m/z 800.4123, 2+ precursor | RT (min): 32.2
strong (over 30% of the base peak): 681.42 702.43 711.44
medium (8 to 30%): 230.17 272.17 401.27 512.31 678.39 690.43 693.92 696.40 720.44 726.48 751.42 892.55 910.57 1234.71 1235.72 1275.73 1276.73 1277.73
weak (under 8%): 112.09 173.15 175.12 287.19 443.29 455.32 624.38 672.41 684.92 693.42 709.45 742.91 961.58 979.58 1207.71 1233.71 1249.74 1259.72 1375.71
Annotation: 175.12 [y1 +R], 272.17 [y2 +P], 726.48 [y4 +PK(+229.16)], 287.19 [b1 +(+229.16)-G], 443.29 [b2 +R], 709.45 [y4-NH3], 892.55 [y6-H3PO4], 512.31 [b3-H3PO4], 751.42 [prec-H3PO4++], 112.09 [R-NH3 immonium], 230.17 [cleaved tag]
Peptide call: (+229.16)-GRS(+79.97)PS(+79.97)PK(+229.16)PR
ID confidence: confident, 99%
Runners-up: none close
Modified residues: a TMT 6/10/11-plex tag on the N-terminus, phosphorylation on S3, phosphorylation on S5 and a TMT 6/10/11-plex tag on K7 | Chemical formula: C57[13C]8H114N18[15N]2O22P2 | Theoretical neutral mass: 1598.8101 Da | Precursor mass error: -0.0 ppm | Explained intensity: 24% | Source protein: Serine/arginine repetitive matrix protein 2 (SRRM2, Q9UQ35)

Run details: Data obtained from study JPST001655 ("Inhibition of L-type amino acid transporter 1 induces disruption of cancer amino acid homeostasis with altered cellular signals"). The origin of the sample is Homo sapiens. Digestion enzyme: trypsin. These spectra were measured on Q Exactive.